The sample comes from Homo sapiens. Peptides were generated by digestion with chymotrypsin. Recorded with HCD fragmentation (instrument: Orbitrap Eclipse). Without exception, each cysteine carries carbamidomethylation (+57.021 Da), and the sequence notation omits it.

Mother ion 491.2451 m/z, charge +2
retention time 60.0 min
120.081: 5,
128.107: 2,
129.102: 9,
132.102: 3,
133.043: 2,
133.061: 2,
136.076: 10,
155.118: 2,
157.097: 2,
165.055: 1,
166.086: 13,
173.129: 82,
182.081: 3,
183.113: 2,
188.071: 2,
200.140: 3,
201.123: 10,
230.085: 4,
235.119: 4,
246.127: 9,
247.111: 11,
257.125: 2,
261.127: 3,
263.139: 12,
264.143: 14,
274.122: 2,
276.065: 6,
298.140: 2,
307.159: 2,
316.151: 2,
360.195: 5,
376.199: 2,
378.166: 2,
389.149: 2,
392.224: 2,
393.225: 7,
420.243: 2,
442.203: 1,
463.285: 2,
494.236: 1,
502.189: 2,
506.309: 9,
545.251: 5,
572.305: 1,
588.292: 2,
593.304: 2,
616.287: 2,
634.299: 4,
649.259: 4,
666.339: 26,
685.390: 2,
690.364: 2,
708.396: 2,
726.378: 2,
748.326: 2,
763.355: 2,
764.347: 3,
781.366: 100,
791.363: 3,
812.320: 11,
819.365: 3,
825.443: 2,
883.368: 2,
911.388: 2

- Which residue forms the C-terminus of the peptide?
  Phenylalanine, written F.

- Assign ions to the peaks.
  y1 +F: 166.086
y3 +RA: 393.225
y4 +I: 506.309
y5 +C: 666.339
y6 +D: 781.366
b2 +SI: 201.123
b3 +D: 316.151
y3-NH3: 376.199
y6-H2O: 763.355
y6-NH3: 764.347
b2-H2O: 183.113
b3-H2O: 298.140
a2: 173.129
internal-CI-CO: 246.127
internal-CI: 274.122
internal-DC: 276.065
internal-IDC: 389.149
internal-DCIR: 545.251
Imm-F: 120.081
Imm-C(cam): 133.043

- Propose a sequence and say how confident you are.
  SIDCIRAF
Match confidence: 99%
Alternatives: none found